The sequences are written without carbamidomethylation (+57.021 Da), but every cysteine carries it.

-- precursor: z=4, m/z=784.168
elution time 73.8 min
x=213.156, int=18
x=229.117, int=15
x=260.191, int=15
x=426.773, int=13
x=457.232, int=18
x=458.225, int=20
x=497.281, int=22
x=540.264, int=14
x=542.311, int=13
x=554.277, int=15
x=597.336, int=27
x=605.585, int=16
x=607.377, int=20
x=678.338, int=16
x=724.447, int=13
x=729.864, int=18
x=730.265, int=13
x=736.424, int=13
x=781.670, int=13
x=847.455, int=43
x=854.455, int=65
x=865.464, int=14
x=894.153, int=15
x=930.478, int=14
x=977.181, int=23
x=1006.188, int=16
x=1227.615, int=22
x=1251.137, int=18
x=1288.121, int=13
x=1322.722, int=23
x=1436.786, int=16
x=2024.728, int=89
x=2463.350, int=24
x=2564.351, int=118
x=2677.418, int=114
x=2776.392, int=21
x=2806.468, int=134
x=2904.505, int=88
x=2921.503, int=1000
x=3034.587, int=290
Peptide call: VLDELTLARADLEMQIESLKEELAYLK
Probability correct: 90%
Monoisotopic mass: 3132.6628 Da; Intensity explained: 82%; Backbone bonds with an ion: 13 of 26; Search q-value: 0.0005; Protein match: Keratin, type I cytoskeletal 14 (KRT14, P02533); Position in protein: 224-250; Species: Homo sapiens; Observed mass: 3132.643 Da; Stretches of unproven order: L7-I16, S18-L19, L23-Y25, L26-K27
Peak identities: 213.156 = b2; 229.117 = LD internal; 260.191 = y2; 457.232 = b4; 458.225 = QIES internal; 497.281 = y8 2+; 597.336 = y10 2+; 607.377 = y5; 736.424 = y6; 847.455 = y7-H2O; 865.464 = y7; 1322.722 = y11; 2463.350 = y21; 2564.351 = y22; 2677.418 = y23; 2806.468 = y24; 2904.505 = y25-NH3; 2921.503 = y25; 3034.587 = y26

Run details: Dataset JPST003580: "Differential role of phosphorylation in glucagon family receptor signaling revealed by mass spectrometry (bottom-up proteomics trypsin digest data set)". Species: Homo sapiens. The sample: strain: FreeStyle 293-F; material: cells; treatment: vehicle (DMSO); time: 10 min. Protease for the digest: trypsin.